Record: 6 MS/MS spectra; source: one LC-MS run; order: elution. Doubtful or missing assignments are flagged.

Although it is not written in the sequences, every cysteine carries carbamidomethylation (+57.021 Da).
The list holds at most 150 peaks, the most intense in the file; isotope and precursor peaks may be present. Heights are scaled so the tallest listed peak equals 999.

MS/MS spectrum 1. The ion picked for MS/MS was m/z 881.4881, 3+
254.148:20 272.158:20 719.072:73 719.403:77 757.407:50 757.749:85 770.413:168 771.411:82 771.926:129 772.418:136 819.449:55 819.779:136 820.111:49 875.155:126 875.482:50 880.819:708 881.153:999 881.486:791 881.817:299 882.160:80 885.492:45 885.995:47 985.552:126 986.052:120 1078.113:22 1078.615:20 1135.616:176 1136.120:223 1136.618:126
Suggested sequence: AISVN(deam)GKTVNIPSYQVRPGDVVAVR at M+2
Estimated probability: 0.90
Could also be: none close
Source protein: Small ribosomal subunit protein uS4 (rpsD, Q88QL2)
Precursor neutral mass: 2641.442 Da (M+2 peak)
Peaks accounted for: 254.148 b3-H2O | 272.158 b3 | 771.926 y14^2+ | 772.418 b8 | 819.449 y15-H2O^2+ | 875.155 prec-NH3^3+ | 875.482 prec-NH3^3+ M+1 | 880.819 prec^3+ | 881.153 prec^3+ M+1 | 881.486 prec^3+ M+2 | 881.817 prec^3+ M+3 | 885.492 y16^2+ | 885.995 y16^2+ M+1 | 985.552 y18^2+ | 986.052 y18^2+ M+1 | 1078.113 y20^2+ | 1078.615 y20^2+ M+1 | 1135.616 y21^2+ | 1136.120 y21^2+ M+1 | 1136.618 y21^2+ M+2

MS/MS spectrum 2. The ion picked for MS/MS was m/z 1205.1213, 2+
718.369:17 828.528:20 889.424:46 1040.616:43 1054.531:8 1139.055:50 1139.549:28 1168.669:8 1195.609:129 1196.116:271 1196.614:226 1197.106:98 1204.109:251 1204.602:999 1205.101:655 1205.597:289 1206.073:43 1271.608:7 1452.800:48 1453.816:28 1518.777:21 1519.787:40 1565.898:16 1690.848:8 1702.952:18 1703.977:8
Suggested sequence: QGEEYVHINAVQPDGLLLGVTR at M+1
Estimated probability: 0.65
Could also be: Q(deam)GEEYVHINAVQPDGLLLGVTR 0.20
Deamidation and a 13C precursor both add about 1 Da.
Source protein: LPS export ABC transporter permease LptG (PP_0983, Q88P70)
Precursor neutral mass: 2408.228 Da (M+1 peak)
Peaks accounted for (first sequence): 828.528 y8 | 1040.616 y10 | 1168.669 y11 | 1195.609 prec-H2O^2+ | 1196.116 prec-NH3^2+ | 1196.614 prec-NH3^2+ M+1 | 1197.106 prec-NH3^2+ M+2 | 1452.800 y14 | 1565.898 y15 | 1702.952 y16

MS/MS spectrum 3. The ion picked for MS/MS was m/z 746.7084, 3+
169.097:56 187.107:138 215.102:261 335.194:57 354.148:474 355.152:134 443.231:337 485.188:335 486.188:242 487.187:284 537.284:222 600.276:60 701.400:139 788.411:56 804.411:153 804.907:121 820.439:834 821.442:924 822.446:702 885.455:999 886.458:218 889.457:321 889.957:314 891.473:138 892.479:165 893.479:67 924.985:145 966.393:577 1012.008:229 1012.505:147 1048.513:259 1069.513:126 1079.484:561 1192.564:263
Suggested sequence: VDSSAGLLMIEDERWTVTSK at M+1
Estimated probability: 0.90
Could also be: none close
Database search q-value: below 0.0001
Source protein: Uncharacterized protein (PP_3705, Q88GL6)
Precursor neutral mass: 2237.103 Da (M+1 peak)
Peaks accounted for: 187.107 a2 | 215.102 b2 | 335.194 y3 | 804.411 y13^2+ | 804.907 y13^2+ M+1 | 889.457 y15^2+ | 889.957 y15^2+ M+1 | 924.985 y16^2+ | 1012.008 y18^2+ | 1012.505 y18^2+ M+1 | 1069.513 y19^2+

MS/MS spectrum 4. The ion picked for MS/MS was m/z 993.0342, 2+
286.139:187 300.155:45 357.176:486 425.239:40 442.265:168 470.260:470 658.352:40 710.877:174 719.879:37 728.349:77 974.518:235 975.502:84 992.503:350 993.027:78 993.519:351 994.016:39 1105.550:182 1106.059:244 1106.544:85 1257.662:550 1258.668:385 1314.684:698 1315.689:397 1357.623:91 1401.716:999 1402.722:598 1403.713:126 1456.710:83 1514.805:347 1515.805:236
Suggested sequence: GLDALLSGPSVSALEEQAVK at M+1
Estimated probability: 0.90
Could also be: none close
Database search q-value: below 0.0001
Source protein: Probable chromosome-partitioning protein ParB (parB, P0A151)
Precursor neutral mass: 1984.054 Da (M+1 peak)
Peaks accounted for: 286.139 b3 | 300.155 internal LDA | 357.176 b4 | 442.265 a5 | 470.260 b5 | 974.518 y9 | 1257.662 y12 | 1258.668 y12 M+1 | 1314.684 y13 | 1315.689 y13 M+1 | 1401.716 y14 | 1402.722 y14 M+1 | 1403.713 y14 M+2 | 1514.805 y15 | 1515.805 y15 M+1

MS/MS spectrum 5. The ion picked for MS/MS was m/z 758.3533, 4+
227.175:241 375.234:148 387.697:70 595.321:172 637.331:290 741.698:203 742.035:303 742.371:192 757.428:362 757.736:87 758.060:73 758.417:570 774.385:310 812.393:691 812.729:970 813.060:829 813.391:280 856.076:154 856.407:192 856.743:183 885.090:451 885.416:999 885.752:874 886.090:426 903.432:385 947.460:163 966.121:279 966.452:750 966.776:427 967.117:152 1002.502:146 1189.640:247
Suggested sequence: MGWSMPDEREKFSLAEMVEHFDLSR at M+3
Estimated probability: 0.90
Could also be: none close
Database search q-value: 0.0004
Source protein: Glutamate--tRNA ligase (gltX, Q88LF6)
Precursor neutral mass: 3029.384 Da (M+3 peak)
Peaks accounted for: 375.234 y3 | 387.697 y6^2+ | 637.331 y5 | 741.698 y18^3+ | 742.035 y18^3+ M+1 | 742.371 y18^3+ M+2 | 774.385 y6 | 812.393 y20^3+ | 812.729 y20^3+ M+1 | 813.060 y20^3+ M+2 | 813.391 y20^3+ M+3 | 856.076 y21^3+ | 856.407 y21^3+ M+1 | 856.743 y21^3+ M+2 | 885.090 y22^3+ | 885.416 y7-H2O | 903.432 y7 | 966.121 y24^3+ | 966.452 y24^3+ M+1 | 1002.502 y8

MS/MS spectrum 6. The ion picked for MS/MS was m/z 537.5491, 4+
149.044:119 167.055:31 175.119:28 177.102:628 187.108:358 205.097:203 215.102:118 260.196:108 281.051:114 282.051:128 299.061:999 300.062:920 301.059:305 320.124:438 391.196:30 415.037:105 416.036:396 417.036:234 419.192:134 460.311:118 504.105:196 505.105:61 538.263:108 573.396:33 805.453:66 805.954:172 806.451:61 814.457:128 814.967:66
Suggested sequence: GFDVVSGGTQNHLFLLSLIK at M+2
Estimated probability: 0.90
Could also be: none close
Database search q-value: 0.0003
Source protein: Serine hydroxymethyltransferase 2 (glyA2, Q88Q27)
Precursor neutral mass: 2146.167 Da (M+2 peak)
Peaks accounted for: 177.102 a2 | 187.108 internal VS | 205.097 b2 | 215.102 internal DV | 260.196 y2 | 320.124 b3 | 391.196 a4 | 419.192 b4 | 460.311 y4 | 573.396 y5 | 805.453 y15-H2O^2+ | 805.954 y15-NH3^2+ | 806.451 y15-NH3^2+ M+1 | 814.457 y15^2+

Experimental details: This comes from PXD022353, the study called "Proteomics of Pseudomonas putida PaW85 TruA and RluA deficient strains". Taxon: Pseudomonas putida KT2440. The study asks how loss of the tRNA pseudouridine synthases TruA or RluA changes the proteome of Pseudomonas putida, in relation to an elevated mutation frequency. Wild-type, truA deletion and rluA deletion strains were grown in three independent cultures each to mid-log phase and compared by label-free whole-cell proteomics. Sample details: strain: PaW85 (KT2440 isogenic); material: whole cells; genotype: rluA deletion; medium: M9 glucose + casamino acids; time: mid-log phase. enzyme=trypsin. Recorded on LTQ Orbitrap XL.